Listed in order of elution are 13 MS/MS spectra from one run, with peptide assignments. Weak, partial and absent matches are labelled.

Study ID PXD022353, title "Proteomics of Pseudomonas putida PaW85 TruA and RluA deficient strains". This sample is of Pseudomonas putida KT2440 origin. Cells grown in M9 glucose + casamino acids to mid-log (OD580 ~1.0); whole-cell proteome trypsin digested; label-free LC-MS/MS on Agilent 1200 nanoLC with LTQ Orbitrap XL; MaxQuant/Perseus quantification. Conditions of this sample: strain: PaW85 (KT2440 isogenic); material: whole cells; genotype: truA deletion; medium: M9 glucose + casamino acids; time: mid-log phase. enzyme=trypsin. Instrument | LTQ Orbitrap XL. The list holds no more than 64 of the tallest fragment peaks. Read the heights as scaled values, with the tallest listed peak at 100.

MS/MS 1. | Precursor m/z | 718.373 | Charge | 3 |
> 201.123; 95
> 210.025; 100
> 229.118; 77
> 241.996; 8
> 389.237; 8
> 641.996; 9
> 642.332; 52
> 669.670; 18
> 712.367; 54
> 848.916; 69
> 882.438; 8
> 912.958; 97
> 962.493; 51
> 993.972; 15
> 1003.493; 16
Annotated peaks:
389.237: y_3
848.916: y_13^2
912.958: y_14^2
962.493: y_15^2
641.996: y_15^3
229.118: b_2
882.438: b_14^2
1003.493: b_16^2
201.123: a_2
712.367: prec-NH3^3
642.332: y_15^3 iso1
Match: DLVKEEERPKTWHDLEK via the M+1 peak, probable, 90%
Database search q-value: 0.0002
Species: Pseudomonas putida
Order not shown by the fragments: D1-L2, E5-D14, L15-E16

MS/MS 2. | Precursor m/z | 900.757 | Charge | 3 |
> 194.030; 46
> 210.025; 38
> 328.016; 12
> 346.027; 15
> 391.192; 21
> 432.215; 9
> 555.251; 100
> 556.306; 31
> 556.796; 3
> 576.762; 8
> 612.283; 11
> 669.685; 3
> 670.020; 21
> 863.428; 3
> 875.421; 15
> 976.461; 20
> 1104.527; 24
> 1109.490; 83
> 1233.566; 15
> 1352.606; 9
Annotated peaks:
391.192: y_3
875.421: y_7
976.461: y_8
1104.527: y_9
1233.566: y_10
576.762: b_10^2
612.283: b_11^2
1352.606: b_12
Match: ESQAHLETQQAELEQTNEQLSER via the M+2 peak, probable, 90%
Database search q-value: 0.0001
Species: Pseudomonas putida
Order not shown by the fragments: E1-Q10, N17-L20, S21-R23

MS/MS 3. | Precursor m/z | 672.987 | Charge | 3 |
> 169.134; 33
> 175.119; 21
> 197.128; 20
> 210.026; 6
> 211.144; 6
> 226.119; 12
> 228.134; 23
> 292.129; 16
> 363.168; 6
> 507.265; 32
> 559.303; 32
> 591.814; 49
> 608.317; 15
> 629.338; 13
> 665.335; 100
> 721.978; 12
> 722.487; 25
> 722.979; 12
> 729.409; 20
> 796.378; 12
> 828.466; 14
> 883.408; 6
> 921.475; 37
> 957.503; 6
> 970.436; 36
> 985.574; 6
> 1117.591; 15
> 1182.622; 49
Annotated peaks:
175.119: y_1
507.265: y_5
608.317: y_6
665.335: y_7
796.378: y_8
883.408: y_9
970.436: y_10
292.129: b_3
363.168: b_4
Match: SGFALNEQSISSMGTGFAGR, probable, 90%
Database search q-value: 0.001
Species: Pseudomonas putida
Order not shown by the fragments: S1-F3, L5-I10, G16-G19

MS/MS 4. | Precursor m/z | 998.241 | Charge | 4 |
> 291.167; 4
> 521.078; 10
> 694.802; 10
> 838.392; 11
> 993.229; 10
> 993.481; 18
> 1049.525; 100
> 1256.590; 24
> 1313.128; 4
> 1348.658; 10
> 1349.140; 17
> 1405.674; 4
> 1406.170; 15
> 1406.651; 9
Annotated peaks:
291.167: y_3
1049.525: y_10
694.802: b_11^2
1256.590: b_21^2
1313.128: b_22^2
1348.658: b_23^2
1405.674: b_24^2
993.229: prec-NH3^4
993.481: prec-NH3^4 iso1
1406.170: b_24^2 iso1
Match: MQEHAERFETEIVFDHINAVDLANKPFTLQGDSGK via the M+3 peak, possible, 55%

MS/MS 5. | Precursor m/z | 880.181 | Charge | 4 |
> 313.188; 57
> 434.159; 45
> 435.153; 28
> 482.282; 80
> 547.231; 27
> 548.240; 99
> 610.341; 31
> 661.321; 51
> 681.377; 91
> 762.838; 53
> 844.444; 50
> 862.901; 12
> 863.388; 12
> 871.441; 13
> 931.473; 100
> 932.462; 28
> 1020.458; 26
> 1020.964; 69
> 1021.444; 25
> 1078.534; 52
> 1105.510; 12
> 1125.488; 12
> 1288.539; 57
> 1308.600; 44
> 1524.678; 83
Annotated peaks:
482.282: y_4
610.341: y_5
681.377: y_6
844.444: y_7
931.473: y_8
1078.534: y_9
1308.600: y_11
1524.678: y_13
762.838: y_13^2
862.901: y_15^2
1020.458: y_18^2
1105.510: y_20^2
313.188: b_3
1020.964: y_18^2 iso1
Match: QALLAFKGDVYTGLDAESLSEDDFSYAQGHLR via the M+1 peak, probable, 90%
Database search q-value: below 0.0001
Species: Pseudomonas putida
Order not shown by the fragments: Q1-L3, L4-T12, G13-L14, D15-E17, S18-L19, S20-E21, G29-R32

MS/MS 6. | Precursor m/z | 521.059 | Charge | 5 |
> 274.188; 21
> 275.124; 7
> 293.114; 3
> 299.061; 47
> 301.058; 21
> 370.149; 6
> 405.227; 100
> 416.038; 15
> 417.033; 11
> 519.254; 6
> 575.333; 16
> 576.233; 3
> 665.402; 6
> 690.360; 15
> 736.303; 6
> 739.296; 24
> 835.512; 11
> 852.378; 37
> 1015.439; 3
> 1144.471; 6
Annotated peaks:
274.188: y_2
405.227: y_3
575.333: y_5
690.360: y_6
275.124: b_2
576.233: b_4
739.296: b_5
370.149: b_5^2
852.378: b_6
1015.439: b_7
1144.471: b_8
293.114: internal YE
Match: HHWDYLYEPDAKELLDGLMVR via the M+1 peak, confident, 99%
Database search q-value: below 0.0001
Species: Pseudomonas putida
Order not shown by the fragments: W3-D4, P9-L15, G17-L18, V20-R21

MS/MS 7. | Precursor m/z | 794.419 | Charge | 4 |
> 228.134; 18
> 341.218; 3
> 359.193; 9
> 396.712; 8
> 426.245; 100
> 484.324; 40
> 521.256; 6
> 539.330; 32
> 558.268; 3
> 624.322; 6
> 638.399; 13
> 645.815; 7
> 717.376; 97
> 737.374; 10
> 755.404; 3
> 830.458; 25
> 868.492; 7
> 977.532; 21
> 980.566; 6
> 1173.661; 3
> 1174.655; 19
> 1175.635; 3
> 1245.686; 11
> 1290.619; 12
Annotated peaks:
426.245: y_4
539.330: y_5
638.399: y_6
980.566: y_9
558.268: b_5
228.134: internal LGG
Match: LC(cam)ANVPAQHAIQTALGGYQSINDLVLPPGR via the M+1 peak, possible, 60%

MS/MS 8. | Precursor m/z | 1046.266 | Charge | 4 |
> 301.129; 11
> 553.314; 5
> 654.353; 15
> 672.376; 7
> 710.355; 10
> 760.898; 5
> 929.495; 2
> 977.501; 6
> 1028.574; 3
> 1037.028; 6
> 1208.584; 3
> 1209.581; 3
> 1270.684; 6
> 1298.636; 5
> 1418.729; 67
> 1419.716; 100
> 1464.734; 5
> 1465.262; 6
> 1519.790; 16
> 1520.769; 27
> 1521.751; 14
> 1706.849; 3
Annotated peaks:
929.495: y_9
1028.574: y_10
1270.684: y_12
1464.734: y_28^2
301.129: b_2
Match: YHQGFSSNVMTPGGEVHLAMAFNPSHLEIVSPVVEGSVR via the M+2 peak, possible, 55%

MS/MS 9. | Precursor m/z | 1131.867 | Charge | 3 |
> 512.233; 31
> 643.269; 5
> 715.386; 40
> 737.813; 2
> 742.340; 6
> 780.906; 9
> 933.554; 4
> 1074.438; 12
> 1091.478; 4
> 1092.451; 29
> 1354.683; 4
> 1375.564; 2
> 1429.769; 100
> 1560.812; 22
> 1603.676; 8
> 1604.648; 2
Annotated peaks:
933.554: y_8
1429.769: y_13
715.386: y_13^2
1560.812: y_14
780.906: y_14^2
1092.451: b_10
1375.564: b_13
1603.676: b_15
1074.438: b_10-H2O
512.233: internal PEGVE
Match: TTDVTGN(deam)C(cam)ELPEGVEMVMPGDNIQMTVTLIK, possible, 50%

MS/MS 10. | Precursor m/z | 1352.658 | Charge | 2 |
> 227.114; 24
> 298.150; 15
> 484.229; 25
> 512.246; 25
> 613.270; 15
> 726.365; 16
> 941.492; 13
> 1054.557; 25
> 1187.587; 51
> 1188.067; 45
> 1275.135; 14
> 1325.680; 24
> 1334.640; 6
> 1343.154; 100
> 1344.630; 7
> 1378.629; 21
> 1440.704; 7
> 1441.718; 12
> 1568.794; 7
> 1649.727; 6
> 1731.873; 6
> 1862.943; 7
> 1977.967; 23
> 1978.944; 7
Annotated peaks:
227.114: y_2
298.150: y_3
484.229: y_4
613.270: y_5
726.365: y_6
941.492: y_8
1054.557: y_9
1325.680: y_12
1440.704: y_13
1568.794: y_14
1731.873: y_15
1862.943: y_16
1187.587: y_20^2
1378.629: b_11
1649.727: b_14
1977.967: b_17
1343.154: prec-H2O^2
512.246: internal PLWD
1441.718: y_13 iso1
Match: ELSPLWDMYKDGVDISKIEWAAH via the M+1 peak, probable, 95%
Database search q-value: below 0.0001
Species: Pseudomonas putida
Order not shown by the fragments: E1-S3, P4-D7, G12-D14, S16-K17, A22-H23

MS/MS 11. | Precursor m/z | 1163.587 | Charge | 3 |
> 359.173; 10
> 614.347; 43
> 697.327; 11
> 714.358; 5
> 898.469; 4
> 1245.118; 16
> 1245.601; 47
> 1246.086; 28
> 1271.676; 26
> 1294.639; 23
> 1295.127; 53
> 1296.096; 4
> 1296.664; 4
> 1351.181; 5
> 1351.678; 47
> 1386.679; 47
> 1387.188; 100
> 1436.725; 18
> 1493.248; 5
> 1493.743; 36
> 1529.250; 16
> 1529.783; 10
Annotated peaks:
614.347: y_5
1271.676: y_10
1245.601: y_21^2
1351.678: y_23^2
1387.188: y_24^2
1436.725: y_25^2
1493.743: y_26^2
1529.250: y_27^2
359.173: b_3
714.358: b_7
898.469: b_9
1295.127: b_24^2
697.327: b_7-NH3
Match: LMNAANVAIVSAYN(deam)DMLSAHQPYLHFPEQIK via the M+2 peak, likely, 70% or LMNAANVAIVSAYNDMLSAHQ(deam)PYLHFPEQIK via the M+2 peak, unlikely, 15%
Species: Pseudomonas putida

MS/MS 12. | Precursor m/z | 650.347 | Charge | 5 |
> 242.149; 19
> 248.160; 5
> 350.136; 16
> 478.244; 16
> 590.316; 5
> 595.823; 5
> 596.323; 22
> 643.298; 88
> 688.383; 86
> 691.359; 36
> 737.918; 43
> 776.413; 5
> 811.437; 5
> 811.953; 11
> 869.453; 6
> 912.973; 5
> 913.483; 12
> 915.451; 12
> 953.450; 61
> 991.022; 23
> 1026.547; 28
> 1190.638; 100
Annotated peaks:
248.160: y_2
1190.638: y_10
595.823: y_10^2
688.383: y_12^2
737.918: y_13^2
811.437: y_14^2
643.298: b_6
478.244: b_9^2
242.149: internal IQ
350.136: internal SDF
596.323: y_10^2 iso1
Match: GDKENVIQAIQAGVSDFVGKPFTNEQLLTK via the M+1 peak, possible, 60%

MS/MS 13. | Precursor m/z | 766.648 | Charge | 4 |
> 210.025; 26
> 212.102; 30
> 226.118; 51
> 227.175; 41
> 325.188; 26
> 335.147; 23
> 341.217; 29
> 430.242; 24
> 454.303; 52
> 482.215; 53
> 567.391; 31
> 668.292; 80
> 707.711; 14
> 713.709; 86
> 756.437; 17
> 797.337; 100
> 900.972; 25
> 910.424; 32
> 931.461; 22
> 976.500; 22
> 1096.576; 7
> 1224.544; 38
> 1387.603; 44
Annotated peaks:
335.147: y_2
482.215: y_3
668.292: y_4
797.337: y_5
910.424: y_6
1224.544: y_9
1387.603: y_10
227.175: b_2
454.303: b_4
567.391: b_5
212.102: internal PN
325.188: internal NLP
341.217: internal ILN
Match: IILNLPATVEVSTPNIYADQIEWFC(cam)R via the M+1 peak, probable, 90%
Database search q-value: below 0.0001
Species: Pseudomonas putida
Order not shown by the fragments: L3-N4, P6-I16, A18-Q20, C25-R26